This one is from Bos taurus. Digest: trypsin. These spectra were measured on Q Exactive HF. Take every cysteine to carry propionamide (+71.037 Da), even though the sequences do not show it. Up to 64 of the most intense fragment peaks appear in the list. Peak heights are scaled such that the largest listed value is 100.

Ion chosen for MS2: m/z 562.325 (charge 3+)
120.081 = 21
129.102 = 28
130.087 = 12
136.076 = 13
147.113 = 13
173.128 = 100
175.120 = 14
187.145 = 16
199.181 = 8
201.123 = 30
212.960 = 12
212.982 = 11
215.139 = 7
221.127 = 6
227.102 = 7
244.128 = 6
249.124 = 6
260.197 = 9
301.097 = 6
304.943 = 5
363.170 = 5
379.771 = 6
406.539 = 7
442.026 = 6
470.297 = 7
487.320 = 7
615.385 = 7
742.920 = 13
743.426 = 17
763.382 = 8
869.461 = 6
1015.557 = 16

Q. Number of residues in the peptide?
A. Number of residues: 15.

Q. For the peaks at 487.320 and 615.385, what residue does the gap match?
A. A residue mass of 128.059, that of glutamine (Q), matches the observed gap of 128.065.

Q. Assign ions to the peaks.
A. 147.113 y(1) +K; 260.197 y(2) +L; 187.145 y(3)(2+) +I; 487.320 y(4) +N; 615.385 y(5) +Q; 1015.557 y(9); 742.920 y(13)(2+); 201.123 b(2) +SL; 129.102 y(1)-18; 130.087 y(1)-17; 470.297 y(4)-17; 173.128 a(2); 244.128 internal-DK; 743.426 y(13)(2+) iso1

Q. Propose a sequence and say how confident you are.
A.
- SLLDKLSANQQNILK [very strong]

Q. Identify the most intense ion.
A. The ion observed at m/z 173.128 is a(2). It represents the first 2 residues (SL), charge 1+, minus CO.

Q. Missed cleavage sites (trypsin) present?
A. The number of missed sites is 1: after K5.